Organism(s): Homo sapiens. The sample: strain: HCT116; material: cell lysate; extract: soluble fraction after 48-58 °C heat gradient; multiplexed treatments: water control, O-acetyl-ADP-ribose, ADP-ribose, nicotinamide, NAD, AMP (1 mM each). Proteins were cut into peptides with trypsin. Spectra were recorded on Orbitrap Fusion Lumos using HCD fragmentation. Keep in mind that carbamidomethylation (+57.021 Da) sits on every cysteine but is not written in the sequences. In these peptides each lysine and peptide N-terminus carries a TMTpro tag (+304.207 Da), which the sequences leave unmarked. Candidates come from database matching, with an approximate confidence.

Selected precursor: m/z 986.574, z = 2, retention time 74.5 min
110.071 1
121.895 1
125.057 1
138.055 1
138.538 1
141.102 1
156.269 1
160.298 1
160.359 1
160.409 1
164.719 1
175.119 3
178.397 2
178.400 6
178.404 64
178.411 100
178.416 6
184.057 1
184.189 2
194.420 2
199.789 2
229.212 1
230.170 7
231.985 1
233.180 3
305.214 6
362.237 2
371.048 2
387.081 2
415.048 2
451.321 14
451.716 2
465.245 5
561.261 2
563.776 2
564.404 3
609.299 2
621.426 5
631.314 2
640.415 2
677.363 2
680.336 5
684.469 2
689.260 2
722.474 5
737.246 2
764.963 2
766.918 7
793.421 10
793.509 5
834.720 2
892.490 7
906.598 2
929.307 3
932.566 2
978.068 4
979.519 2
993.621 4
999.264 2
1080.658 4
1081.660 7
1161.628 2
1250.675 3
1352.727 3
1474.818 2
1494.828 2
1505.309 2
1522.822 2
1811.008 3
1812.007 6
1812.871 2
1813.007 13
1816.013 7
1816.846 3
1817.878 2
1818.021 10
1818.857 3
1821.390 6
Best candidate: CGSALVSSLATGLK, 0.99
Explained intensity: 21%
Bonds covered: 12 of 13
Peak labels:
* 305.214 = cleaved tag
* 451.321 = y1
* 465.245 = b1
* 564.404 = y2
* 609.299 = b3
* 621.426 = y3
* 680.336 = b4
* 722.474 = y4
* 793.421 = b5
* 793.509 = y5
* 892.490 = b6
* 906.598 = y6
* 978.068 = precursor-NH3^2
* 979.519 = b7
* 993.621 = y7
* 1080.658 = y8
* 1161.628 = b9-H2O
* 1250.675 = b10